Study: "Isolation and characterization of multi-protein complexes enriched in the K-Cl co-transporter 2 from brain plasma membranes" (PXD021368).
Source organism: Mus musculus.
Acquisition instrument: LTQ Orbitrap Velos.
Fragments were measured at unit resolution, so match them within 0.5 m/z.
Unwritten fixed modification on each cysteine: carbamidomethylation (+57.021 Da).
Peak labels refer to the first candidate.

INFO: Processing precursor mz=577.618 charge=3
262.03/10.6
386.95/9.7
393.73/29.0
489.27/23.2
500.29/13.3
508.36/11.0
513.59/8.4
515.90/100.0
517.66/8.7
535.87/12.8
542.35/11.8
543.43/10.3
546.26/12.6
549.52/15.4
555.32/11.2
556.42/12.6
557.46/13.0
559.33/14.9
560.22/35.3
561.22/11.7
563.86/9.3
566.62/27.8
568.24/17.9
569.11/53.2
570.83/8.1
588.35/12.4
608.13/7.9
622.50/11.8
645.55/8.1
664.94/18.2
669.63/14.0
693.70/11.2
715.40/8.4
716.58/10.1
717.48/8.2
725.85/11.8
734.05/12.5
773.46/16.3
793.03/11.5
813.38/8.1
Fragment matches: y7++ (393.73); y9++ (508.36); a5+ (560.22); b10++ (566.62); b5+ (588.35); y11++ (608.13); y6+ (715.40); b14++ or y14-H2O++ (793.03)
Candidate: KLDCAKTKADAS[+79.9663]SKK (unlikely); or KLDCAKTKADASS[+79.9663]KK (unlikely)
Localization is not certain.
Neutral mass: 1729.832 Da